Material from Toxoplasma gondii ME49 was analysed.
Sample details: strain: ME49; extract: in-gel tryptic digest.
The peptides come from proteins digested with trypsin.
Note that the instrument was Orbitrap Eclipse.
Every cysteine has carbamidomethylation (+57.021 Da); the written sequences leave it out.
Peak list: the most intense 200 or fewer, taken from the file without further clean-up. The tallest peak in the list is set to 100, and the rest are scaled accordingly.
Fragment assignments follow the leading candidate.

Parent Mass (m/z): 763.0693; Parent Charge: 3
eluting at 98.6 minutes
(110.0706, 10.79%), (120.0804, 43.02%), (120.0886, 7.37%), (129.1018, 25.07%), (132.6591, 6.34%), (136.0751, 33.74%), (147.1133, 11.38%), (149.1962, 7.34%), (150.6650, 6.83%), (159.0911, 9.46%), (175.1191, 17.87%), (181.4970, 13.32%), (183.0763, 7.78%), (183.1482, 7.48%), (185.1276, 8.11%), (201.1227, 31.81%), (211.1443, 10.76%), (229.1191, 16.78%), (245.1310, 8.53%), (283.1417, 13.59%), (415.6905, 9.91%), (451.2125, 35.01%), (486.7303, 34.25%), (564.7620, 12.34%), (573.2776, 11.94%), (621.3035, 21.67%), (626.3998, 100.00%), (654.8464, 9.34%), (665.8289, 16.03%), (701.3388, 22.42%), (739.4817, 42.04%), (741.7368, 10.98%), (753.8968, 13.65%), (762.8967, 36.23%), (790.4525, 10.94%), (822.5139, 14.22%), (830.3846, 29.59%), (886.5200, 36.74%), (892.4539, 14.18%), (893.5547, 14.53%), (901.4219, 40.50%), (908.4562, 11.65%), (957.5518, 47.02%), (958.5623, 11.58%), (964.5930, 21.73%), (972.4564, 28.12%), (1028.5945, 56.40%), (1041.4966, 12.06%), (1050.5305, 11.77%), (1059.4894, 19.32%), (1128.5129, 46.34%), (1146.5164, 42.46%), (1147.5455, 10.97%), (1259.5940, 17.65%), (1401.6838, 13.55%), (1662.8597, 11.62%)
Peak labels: 175.12 [y1], 626.40 [y5], 739.48 [y6], 886.52 [y7], 957.55 [y8], 1028.59 [y9], 573.28 [b5], 701.34 [b7], 830.38 [b8], 415.69 [b8^2], 901.42 [b9], 451.21 [b9^2], 972.46 [b10], 486.73 [b10^2], 1059.49 [b11], 1146.52 [b12], 1259.59 [b13], 665.83 [b14^2], 1401.68 [b15], 893.55 [y8-CH4SO], 964.59 [y9-CH4SO], 1128.51 [b12-H2O], 564.76 [b12-H2O^2], 621.30 [b13-H2O^2], 741.74 [precursor-CH4SO^3], 183.15 [internal LP-CO], 185.13 [internal LA], 201.12 [internal SL], 211.14 [internal LP], 245.13 [internal PF], 120.08 [immonium F], 958.56 [y8 13C]
Suggested sequence: RGPFDAGEAASSLAAM[Oxidation]LPLLQR
Match confidence: 0.99
Calculated mass: 2286.1791 Da
Precursor error: +3.1 ppm
Cleavages seen: 13 of 21
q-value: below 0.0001
From protein: Leucine rich repeat protein (TGME49_313370, A0A125YQX7)
Organism: Toxoplasma gondii
Observed mass: 2286.186 Da
Order not shown by the fragments: R1-D5, A6-G7, P18-Q21